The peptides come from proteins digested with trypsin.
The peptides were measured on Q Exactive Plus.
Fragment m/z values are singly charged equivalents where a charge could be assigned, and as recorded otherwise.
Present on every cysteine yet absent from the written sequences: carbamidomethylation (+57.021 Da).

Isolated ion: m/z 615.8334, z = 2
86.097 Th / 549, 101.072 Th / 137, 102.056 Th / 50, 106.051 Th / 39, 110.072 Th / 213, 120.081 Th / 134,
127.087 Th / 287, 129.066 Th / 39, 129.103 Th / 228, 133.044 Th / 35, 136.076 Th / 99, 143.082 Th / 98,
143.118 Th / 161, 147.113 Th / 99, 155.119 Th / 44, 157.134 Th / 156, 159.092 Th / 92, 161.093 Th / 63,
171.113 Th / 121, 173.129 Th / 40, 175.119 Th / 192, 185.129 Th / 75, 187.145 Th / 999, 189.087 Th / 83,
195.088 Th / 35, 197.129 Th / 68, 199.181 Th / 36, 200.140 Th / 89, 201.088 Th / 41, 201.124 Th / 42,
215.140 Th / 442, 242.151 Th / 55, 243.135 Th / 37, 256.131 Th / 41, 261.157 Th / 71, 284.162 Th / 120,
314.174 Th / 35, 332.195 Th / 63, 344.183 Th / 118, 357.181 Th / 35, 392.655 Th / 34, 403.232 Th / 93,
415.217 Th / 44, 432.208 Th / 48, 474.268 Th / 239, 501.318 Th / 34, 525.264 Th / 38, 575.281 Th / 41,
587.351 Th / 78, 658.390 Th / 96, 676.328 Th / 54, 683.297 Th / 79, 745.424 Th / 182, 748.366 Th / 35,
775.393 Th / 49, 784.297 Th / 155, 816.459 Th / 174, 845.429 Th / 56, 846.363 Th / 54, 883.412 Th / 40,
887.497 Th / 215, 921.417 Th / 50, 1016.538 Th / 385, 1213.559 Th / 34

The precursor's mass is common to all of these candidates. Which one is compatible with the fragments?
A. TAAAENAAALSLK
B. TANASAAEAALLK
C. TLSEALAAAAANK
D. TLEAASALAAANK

The answer is D. The counts of b and y ions that match are 1 for A, 1 for B, 7 for C and 14 for D.

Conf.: strong, 90%
Fragment annotation: 86.097 imm. L/I | 102.056 imm. E | 129.103 y1-H2O | 143.082 internal AA | 147.113 y1 | 157.134 internal AL-CO | 185.129 internal AL | 187.145 a2 | 197.129 b2-H2O | 201.088 internal EA | 215.140 b2 | 243.135 internal LE | 261.157 y2 | 314.174 internal LEA | 332.195 y3 | 344.183 b3 | 403.232 y4 | 415.217 b4 | 474.268 y5 | 587.351 y6 | 658.390 y7 | 745.424 y8 | 816.459 y9 | 887.497 y10 | 1016.538 y11